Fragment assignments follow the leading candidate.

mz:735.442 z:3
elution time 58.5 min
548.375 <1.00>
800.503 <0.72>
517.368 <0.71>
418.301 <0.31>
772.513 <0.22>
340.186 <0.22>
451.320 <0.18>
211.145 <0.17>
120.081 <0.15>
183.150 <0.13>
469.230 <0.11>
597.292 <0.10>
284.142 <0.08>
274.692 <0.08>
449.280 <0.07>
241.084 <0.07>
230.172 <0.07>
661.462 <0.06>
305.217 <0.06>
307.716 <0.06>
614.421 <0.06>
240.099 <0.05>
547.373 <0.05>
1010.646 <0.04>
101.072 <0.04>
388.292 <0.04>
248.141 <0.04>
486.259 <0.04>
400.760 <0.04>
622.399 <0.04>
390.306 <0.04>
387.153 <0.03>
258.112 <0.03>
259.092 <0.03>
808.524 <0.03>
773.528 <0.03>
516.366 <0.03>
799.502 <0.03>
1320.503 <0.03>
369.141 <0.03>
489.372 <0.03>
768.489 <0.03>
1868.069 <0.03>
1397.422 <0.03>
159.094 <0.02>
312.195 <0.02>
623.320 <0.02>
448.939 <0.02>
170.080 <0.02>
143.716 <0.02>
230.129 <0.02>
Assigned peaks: 548.375 = y2, 800.503 = b4, 517.368 = b2, 418.301 = b1, 340.186 = PLE internal, 451.320 = y1, 211.145 = PL internal, 120.081 = imm. F, 183.150 = PL-CO internal, 469.230 = PLEE internal, 597.292 = PLEEQ internal, 284.142 = PW internal, 274.692 = y2^2, 241.084 = EE-H2O internal, 661.462 = y3, 305.217 = whole tag, 614.421 = b3, 240.099 = EQ-H2O internal, 1010.646 = b6, 101.072 = imm. Q, 390.306 = a1, 387.153 = EEQ internal, 258.112 = EQ internal, 259.092 = EE internal, 808.524 = y4, 369.141 = EEQ-H2O internal, 489.372 = a2, 159.094 = imm. W, 623.320 = PWPLE internal
Proposed sequence: (tmtpro)-LVPWPLEEQFIPK(tmtpro) (firm, 99%)
Molecular formula: C95[13C]14H168N18[15N]4O25
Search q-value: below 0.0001
Source protein: WD repeat and SOCS box-containing protein 2 (Wsb2, O54929)
Location: 52-64
Observed mass: 2203.304 Da
Stretches of unproven order: P5-L6, E7-Q9

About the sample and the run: Species sampled: Mus musculus. Sample details: material: medial prefrontal cortex. Peptides were produced with trypsin as the protease. Measured on Orbitrap Fusion Lumos.